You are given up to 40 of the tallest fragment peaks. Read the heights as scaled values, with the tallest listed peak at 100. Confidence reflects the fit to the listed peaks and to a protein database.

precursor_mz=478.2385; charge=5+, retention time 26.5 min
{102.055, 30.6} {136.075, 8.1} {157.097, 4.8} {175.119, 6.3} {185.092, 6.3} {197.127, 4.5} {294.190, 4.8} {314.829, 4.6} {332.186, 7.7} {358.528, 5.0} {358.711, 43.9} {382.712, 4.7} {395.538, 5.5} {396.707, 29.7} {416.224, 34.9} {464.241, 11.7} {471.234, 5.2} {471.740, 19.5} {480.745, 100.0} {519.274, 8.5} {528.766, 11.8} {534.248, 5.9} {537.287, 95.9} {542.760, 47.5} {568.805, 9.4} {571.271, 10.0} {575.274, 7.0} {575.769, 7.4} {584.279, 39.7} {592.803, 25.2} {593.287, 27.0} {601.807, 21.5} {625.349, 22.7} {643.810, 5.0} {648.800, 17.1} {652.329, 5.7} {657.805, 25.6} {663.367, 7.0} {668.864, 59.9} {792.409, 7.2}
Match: QRQLHEYETELEDERKQR
Assignment confidence: almost certain
PTMs: none
Chemical formula: C99H159N33O36
Theoretical neutral mass: 2386.1625 Da
Bonds covered: 10 of 17
Protein: Myosin-11 (MYH11, P35749)
Residues: 1595-1612
Precursor neutral mass: 2386.156 Da
Explained peaks:
* 175.12 = y1 +R
* 294.19 = y4²⁺ +RKQ
* 358.71 = y5²⁺ +E
* 416.22 = y6²⁺ +D
* 480.75 = y7²⁺ +E
* 537.29 = y8²⁺ +L
* 358.53 = y8³⁺
* 601.81 = y9²⁺ +E
* 652.33 = y10²⁺ +T
* 663.37 = b5
* 332.19 = b5²⁺
* 792.41 = b6 +E
* 396.71 = b6²⁺
* 542.76 = b8²⁺ +YE
* 593.29 = b9²⁺ +T
* 657.81 = b10²⁺ +E
* 471.74 = y7-H2O²⁺
* 592.80 = y9-H2O²⁺
* 534.25 = b8-NH3²⁺
* 584.28 = b9-H2O²⁺
* 648.80 = b10-H2O²⁺
* 102.06 = immonium E
* 136.08 = immonium Y

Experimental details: This sample is of Homo sapiens origin. Fragmented by HCD.